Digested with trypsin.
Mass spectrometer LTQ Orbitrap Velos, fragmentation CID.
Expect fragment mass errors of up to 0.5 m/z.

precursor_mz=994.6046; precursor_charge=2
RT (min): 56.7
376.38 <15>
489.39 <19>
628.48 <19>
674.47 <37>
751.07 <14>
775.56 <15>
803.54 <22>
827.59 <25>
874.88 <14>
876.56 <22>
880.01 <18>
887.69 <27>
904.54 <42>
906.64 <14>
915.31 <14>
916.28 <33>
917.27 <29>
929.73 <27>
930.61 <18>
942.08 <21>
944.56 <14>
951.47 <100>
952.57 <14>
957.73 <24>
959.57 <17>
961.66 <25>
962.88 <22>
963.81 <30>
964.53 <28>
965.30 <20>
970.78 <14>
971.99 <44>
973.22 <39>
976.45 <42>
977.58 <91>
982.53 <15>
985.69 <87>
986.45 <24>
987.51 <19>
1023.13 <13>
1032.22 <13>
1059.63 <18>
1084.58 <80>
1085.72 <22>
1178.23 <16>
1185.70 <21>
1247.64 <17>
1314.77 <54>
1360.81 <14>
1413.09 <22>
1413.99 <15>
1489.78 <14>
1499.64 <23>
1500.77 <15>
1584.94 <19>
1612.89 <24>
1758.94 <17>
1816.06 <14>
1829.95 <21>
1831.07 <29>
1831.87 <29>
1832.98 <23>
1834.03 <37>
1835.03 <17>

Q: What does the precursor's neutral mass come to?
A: Using (m/z − 1.00728) × 2, the mass is 1987.195 Da.

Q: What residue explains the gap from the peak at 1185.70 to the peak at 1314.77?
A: Difference 129.07, in line with glutamate (E) (residue mass 129.04).

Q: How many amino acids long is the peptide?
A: Residues: 13.

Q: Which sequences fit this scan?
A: [TMT6plex]-LRELYPALEGQLK[TMT6plex] (0.99)

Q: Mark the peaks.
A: y1 376.38, y2 489.39, b3 628.48, y4 674.47, y5 803.54, a5 876.56, b5 904.54, precursor-H2O^2+ 985.69, y8 1084.58, y8 isotope 1085.72, b8 1185.70, y9 1247.64, b9 1314.77, y10 1360.81, y11 1489.78, a12 1584.94, b12 1612.89

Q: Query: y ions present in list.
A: y1, y2, y4, y5, y8, y9, y10 and y11.

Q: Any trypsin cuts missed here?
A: Cleavage did not occur after R2; the total is 1.